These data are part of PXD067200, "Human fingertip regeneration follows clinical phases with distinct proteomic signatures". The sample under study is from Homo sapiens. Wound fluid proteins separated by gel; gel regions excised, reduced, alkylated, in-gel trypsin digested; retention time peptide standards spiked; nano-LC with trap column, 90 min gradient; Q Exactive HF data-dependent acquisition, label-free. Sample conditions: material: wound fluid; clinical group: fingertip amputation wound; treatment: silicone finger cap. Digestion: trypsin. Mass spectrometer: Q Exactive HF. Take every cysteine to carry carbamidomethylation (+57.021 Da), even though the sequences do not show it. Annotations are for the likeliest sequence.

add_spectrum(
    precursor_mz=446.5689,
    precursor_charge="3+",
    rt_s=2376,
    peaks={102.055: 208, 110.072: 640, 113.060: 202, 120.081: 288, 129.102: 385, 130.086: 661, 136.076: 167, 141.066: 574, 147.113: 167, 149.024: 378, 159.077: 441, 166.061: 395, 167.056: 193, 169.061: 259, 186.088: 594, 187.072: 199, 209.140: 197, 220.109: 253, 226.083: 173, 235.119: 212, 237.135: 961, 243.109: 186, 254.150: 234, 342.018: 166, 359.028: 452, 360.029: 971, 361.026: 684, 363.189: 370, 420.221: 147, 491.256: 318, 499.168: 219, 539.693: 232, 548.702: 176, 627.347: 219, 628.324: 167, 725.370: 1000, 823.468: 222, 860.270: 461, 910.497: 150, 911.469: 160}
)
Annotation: 420.221 [y4]; 491.256 [y5]; 628.324 [y6]; 725.370 [y7]; 363.189 [y7++]; 911.469 [y9]; 186.088 [b2]; 169.061 [b2-NH3]; 110.072 [imm H]
What it could be:
* ANLQSVPHASASR 0.99
Formula: C55H92N20O19
Error: +0.1 ppm
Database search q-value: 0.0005
Protein's organism: Homo sapiens